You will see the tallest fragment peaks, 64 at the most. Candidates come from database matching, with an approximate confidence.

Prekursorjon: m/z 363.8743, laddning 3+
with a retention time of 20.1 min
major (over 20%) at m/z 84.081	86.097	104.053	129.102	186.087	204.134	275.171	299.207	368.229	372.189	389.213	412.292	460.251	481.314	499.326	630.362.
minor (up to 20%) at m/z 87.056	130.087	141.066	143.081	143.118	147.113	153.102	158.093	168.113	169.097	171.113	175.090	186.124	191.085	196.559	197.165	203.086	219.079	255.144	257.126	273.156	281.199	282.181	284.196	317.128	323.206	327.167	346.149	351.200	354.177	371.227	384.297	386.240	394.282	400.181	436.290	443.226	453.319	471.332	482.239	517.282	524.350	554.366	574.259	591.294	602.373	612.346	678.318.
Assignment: KGLLSMANAGK
Confidence: very high
Mods: none | Molecular formula: C46H84N14O14S | Matched intensity: 89% | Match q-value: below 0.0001 | From protein: Peptidyl-prolyl cis-trans isomerase (SMACR_07541, A0A8S8ZZB6) | Taxon: Sordaria macrospora | Stretches of unproven order: K1-G2
Fragment ions: imm K-17 (84.081), imm L/I (86.097), imm N (87.056), imm M (104.053), y1-18 (129.102), y1-17 (130.087), int GL-28 (143.118), y1 (147.113), int AN-28 (158.093), b2-18 (168.113), b2-17 (169.097), int GL (171.113), int MA-28 (175.090), int AN (186.087), b2 (186.124), int SM-28 (191.085), int MA (203.086), y2 (204.134), int SM (219.079), int ANA (257.126), y3 (275.171), b3-18 (281.199), b3-17 (282.181), int GLL (284.196), b3 (299.207), int MAN (317.128), b7^2 (351.200), int GLLS (371.227), y4-17 (372.189), a4 (384.297), y4 (389.213), b4-18 (394.282), b4 (412.292), y5-17 (443.226), y5 (460.251), a5 (471.332), b5-18 (481.314), b5 (499.326), y6-17 (574.259), y6 (591.294), a6 (602.373), b6-18 (612.346), b6 (630.362), y7 (678.318)

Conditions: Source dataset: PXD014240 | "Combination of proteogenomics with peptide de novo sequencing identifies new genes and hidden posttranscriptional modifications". Material from Sordaria macrospora was analysed. Peptides were produced with trypsin as the protease.